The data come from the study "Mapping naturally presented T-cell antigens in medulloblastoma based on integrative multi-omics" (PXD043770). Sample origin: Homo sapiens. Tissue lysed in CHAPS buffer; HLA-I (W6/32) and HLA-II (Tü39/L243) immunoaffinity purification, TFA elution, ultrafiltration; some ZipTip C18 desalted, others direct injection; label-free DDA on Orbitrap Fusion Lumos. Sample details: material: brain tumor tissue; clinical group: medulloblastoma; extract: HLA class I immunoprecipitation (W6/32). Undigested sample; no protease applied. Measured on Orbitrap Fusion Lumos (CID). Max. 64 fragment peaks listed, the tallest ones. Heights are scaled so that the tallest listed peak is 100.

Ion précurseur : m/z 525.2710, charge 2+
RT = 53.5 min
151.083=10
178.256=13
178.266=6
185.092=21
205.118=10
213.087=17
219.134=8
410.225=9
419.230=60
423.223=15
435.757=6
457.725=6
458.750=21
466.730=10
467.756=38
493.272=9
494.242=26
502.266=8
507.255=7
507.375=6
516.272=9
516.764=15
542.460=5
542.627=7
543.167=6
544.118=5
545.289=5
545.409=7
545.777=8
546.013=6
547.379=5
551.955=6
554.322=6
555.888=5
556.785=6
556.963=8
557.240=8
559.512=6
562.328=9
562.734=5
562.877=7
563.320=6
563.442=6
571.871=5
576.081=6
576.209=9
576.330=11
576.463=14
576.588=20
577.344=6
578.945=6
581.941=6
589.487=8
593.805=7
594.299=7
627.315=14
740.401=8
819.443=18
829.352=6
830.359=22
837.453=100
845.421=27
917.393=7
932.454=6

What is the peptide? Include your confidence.
DPPLKFM[Oxidation]SV (secure)

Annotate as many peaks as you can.
185.092 (a2), 205.118 (y2), 213.087 (b2), 410.225 (y7-H2O^2), 419.230 (y7^2), 423.223 (b4), 435.757 (y8-CH4SO^2), 457.725 (b8-H2O^2), 458.750 (y8-H2O^2), 466.730 (b8^2), 467.756 (y8^2), 493.272 (p-CH4SO^2), 563.320 (y5-CH4SO), 627.315 (y5), 740.401 (y6), 819.443 (y7-H2O), 837.453 (y7), 845.421 (b7), 932.454 (b8)